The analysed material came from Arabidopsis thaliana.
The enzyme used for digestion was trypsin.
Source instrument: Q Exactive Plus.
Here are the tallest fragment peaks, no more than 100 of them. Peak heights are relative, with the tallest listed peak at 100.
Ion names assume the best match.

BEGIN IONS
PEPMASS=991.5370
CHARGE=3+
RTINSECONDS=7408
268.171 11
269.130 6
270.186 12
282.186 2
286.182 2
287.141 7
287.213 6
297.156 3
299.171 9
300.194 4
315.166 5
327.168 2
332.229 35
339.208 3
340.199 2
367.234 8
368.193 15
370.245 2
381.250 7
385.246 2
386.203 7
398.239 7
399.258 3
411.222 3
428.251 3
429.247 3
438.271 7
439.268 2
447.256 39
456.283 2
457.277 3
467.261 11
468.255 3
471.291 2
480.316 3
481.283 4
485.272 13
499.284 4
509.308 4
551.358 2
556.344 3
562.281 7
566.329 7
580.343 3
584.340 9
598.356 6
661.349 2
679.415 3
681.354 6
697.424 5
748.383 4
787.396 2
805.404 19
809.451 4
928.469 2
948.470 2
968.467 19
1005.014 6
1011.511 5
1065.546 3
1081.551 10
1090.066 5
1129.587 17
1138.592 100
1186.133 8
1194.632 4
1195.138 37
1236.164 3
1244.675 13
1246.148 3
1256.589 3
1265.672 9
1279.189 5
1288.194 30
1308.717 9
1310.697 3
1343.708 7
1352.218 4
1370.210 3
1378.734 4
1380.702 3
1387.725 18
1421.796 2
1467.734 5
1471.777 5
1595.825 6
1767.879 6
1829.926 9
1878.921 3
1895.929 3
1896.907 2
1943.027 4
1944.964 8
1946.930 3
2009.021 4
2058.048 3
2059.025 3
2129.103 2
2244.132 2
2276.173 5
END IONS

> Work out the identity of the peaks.
297.156	int QSV-H2O
299.171	int VAQ
300.194	int SVL
315.166	int QSV
332.229	y3
367.234	int VLPG
370.245	a4
381.250	int LPGI
386.203	int VAQS
398.239	b4
428.251	int QSVL
429.247	y4-H2O
447.256	y4
457.277	a5
467.261	b5-H2O
485.272	b5
509.308	int PGILQ
556.344	a6
562.281	y5
566.329	b6-H2O
584.340	b6
661.349	y6
679.415	b7-H2O
697.424	b7
748.383	y7
787.396	y8-H2O
805.404	y8
948.470	y18(2+)
968.467	y9
1005.014	y19(2+)
1081.551	y10
1090.066	y21(2+)
1129.587	y22-H2O(2+)
1138.592	y22(2+)
1186.133	y23-H2O(2+)
1194.632	y11
1195.138	y23(2+)
1236.164	y24-NH3(2+)
1244.675	y24(2+)
1265.672	y12
1279.189	y25-H2O(2+)
1288.194	y25(2+)
1343.708	y26-NH3(2+)
1352.218	y26(2+)
1378.734	y27-H2O(2+)
1380.702	y13
1387.725	y27(2+)
1467.734	y14
1595.825	y15
1767.879	y17
1878.921	y18-NH3
1895.929	y18
2009.021	y19
2276.173	y22

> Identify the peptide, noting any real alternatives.
VVAQSVLPGILQGDKSDALLYGSVDN(deam)GKK (prob. 0.99)

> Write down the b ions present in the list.
b4, b5, b6 and b7.

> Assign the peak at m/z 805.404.
m/z 805.404 corresponds to y8, i.e. the last 8 residues (GSVDNGKK), charge 1+.